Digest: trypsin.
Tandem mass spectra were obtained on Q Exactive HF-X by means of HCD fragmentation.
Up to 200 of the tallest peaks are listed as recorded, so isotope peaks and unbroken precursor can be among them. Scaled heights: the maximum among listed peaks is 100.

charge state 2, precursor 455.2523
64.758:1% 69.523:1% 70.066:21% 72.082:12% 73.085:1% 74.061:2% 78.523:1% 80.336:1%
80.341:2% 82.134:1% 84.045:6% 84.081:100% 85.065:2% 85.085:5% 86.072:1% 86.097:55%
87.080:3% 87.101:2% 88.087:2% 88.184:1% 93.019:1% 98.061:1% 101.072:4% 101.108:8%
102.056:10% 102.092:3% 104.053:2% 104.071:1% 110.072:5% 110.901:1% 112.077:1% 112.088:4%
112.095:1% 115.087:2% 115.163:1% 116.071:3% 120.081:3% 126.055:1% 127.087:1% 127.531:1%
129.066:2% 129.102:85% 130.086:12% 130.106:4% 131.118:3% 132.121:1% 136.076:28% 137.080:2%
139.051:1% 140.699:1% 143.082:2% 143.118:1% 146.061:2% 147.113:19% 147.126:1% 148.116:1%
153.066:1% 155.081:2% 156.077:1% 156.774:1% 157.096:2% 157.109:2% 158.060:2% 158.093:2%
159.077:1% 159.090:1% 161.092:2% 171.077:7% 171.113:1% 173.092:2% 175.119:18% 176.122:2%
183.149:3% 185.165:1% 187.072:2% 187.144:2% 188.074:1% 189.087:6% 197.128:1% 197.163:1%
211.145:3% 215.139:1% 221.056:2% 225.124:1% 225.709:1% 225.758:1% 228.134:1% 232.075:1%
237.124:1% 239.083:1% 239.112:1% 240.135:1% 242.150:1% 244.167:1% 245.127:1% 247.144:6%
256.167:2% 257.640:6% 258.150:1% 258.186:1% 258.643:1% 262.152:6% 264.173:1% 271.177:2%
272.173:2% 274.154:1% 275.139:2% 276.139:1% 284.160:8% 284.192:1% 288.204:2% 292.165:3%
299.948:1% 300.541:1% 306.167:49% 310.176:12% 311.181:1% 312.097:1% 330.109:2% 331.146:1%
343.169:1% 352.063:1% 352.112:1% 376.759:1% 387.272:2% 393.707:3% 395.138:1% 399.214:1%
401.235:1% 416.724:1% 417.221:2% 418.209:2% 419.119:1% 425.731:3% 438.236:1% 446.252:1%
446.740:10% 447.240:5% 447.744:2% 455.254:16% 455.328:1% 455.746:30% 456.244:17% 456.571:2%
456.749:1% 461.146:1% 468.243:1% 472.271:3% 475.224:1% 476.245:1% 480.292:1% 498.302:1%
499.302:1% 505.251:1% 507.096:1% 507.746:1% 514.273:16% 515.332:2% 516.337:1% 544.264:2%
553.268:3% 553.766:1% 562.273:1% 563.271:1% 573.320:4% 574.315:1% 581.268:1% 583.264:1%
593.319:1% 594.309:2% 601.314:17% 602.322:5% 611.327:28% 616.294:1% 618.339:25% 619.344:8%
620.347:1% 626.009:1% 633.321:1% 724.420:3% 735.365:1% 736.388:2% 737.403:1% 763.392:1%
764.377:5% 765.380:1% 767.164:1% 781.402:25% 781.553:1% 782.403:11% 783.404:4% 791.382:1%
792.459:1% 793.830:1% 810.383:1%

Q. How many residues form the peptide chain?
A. Its length is 7 residues.

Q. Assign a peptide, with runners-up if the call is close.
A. KYCQVIR (prob. 0.99)

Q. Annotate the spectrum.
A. 175.119 y1 | 288.204 y2 | 387.272 y3 | 515.332 y4 | 618.339 y5 | 781.402 y6 | 292.165 b2 | 157.109 y1-H2O | 158.093 y1-NH3 | 271.177 y2-NH3 | 498.302 y4-NH3 | 601.314 y5-NH3 | 764.377 y6-NH3 | 274.154 b2-H2O | 275.139 b2-NH3 | 101.108 a1 | 264.173 a2 | 446.252 precursor-H2O 2+ | 446.740 precursor-NH3 2+ | 455.254 precursor 2+ | 331.146 CQV internal | 395.138 YCQ internal | 72.082 V immonium | 84.045 Q-NH3 immonium | 84.081 K-NH3 immonium | 86.097 L/I immonium | 101.072 Q immonium | 112.088 R-NH3 immonium | 136.076 Y immonium | 73.085 V immonium M+1 | 85.085 K-NH3 immonium M+1 | 87.101 L/I immonium M+1 | 137.080 Y immonium M+1 | 176.122 y1 M+1 | 447.240 precursor-NH3 2+ M+1 | 447.744 precursor-NH3 2+ M+2 | 516.337 y4 M+1 | 602.322 y5-NH3 M+1 | 619.344 y5 M+1 | 620.347 y5 M+2 | 765.380 y6-NH3 M+1 | 782.403 y6 M+1 | 783.404 y6 M+2

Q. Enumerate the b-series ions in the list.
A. b2.